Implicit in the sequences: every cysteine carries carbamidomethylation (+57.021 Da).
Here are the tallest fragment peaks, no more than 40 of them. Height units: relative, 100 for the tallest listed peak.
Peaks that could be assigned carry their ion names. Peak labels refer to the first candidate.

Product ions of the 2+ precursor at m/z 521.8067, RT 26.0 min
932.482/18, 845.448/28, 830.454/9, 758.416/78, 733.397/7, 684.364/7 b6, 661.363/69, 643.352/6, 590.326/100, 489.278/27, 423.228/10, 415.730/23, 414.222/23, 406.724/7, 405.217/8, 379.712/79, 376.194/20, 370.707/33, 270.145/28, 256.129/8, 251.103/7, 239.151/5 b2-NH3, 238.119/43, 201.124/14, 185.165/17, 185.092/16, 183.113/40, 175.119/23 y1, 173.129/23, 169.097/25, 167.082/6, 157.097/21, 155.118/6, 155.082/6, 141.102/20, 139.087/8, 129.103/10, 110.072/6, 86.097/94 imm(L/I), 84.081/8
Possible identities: {"VREIGEALR": 0.75, "GRQRWAIR": 0.15}

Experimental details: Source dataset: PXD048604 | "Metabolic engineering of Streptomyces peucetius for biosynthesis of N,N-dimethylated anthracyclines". The sample comes from Streptomyces peucetius subsp. caesius. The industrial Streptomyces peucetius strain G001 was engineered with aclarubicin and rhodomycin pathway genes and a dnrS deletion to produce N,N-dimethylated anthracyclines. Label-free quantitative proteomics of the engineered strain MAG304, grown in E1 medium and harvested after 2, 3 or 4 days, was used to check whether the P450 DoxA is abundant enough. Digestion was done with trypsin. Data were collected with HCD fragmentation on Q Exactive HF.